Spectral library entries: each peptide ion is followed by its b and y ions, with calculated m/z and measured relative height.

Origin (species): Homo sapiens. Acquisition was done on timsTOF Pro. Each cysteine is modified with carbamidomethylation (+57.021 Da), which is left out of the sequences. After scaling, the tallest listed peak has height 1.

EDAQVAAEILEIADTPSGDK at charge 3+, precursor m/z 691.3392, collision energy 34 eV
```text
{503.246, 0.86} y5
{543.241, 0.64} b5
{604.294, 0.65} y6
{614.278, 0.57} b6
{685.315, 0.62} b7
{719.321, 0.73} y7
{790.358, 0.65} y8
{814.358, 0.90} b8
{903.442, 0.97} y9
{927.442, 0.37} b9
{1032.484, 1.00} y10
```

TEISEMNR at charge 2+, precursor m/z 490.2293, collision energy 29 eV
```text
{231.098, 0.01} b2
{289.162, 0.02} y2
{344.182, 0.01} b3
{420.202, 0.05} y3
{431.214, 0.02} b4
{549.245, 0.12} y4
{560.256, 0.02} b5
{636.277, 1.00} y5
{749.361, 0.81} y6
{878.404, 0.07} y7
```

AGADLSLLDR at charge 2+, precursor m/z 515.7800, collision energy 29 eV
```text
{315.130, 0.57} b4
{403.230, 0.42} y3
{428.214, 0.11} b5
{516.314, 1.00} y4
{603.346, 0.74} y5
{716.430, 0.57} y6
{831.457, 0.56} y7
{902.494, 0.26} y8
{959.516, 0.78} y9
```